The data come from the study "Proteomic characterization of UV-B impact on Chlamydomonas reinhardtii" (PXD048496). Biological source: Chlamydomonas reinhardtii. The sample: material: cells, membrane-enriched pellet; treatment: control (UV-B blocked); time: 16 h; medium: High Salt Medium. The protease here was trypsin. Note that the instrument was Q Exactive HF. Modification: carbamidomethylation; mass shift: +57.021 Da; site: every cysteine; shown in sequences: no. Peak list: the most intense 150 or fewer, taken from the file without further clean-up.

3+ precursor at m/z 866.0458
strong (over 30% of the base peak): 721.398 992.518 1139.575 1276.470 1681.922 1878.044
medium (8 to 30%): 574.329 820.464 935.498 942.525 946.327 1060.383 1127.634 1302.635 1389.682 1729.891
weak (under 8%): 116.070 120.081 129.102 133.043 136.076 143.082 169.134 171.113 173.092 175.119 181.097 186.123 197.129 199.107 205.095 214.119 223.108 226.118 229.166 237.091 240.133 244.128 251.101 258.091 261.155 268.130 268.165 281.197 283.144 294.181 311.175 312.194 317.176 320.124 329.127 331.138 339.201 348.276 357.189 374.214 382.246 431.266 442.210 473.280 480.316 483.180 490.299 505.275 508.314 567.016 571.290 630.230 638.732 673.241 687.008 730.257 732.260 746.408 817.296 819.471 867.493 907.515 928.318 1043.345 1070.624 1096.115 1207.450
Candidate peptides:
* APCPSCGSENFSYFGDVFTVAGAR	0.99
Chemical formula: C113H162N30O37S2
Mass error: -0.1 ppm
Intensity explained: 58%
Taxon: Chlamydomonas reinhardtii
Neutral mass: 2595.116 Da
Annotation:
m/z 120.081: immonium F
m/z 133.043: immonium C(cam)
m/z 136.076: immonium Y
m/z 171.113: int VA
m/z 175.119: y1
m/z 205.095: int FG
m/z 223.108: int SY-CO
m/z 251.101: int SY
m/z 258.091: int PC
m/z 320.124: int FGD
m/z 329.127: b3
m/z 357.189: y4-NH3
m/z 374.214: y4
m/z 473.280: y5
m/z 574.329: y6
m/z 673.241: b6
m/z 721.398: y7
m/z 730.257: b7
m/z 817.296: b8
m/z 820.464: y8
m/z 928.318: b9-H2O
m/z 935.498: y9
m/z 946.327: b9
m/z 992.518: y10
m/z 1043.345: b10-NH3
m/z 1060.383: b10
m/z 1139.575: y11
m/z 1207.450: b11
m/z 1276.470: b12-H2O
m/z 1302.635: y12
m/z 1389.682: y13
Likely also present: AAAPVPTLPVPSWALGKPVSLDAVNK, 3+, precursor 866.83. Ions: b2 143.082, b3 214.119, y2 261.155, y9 942.525, y10 1070.624, y11 1127.634, y16 1681.922, y18 1878.044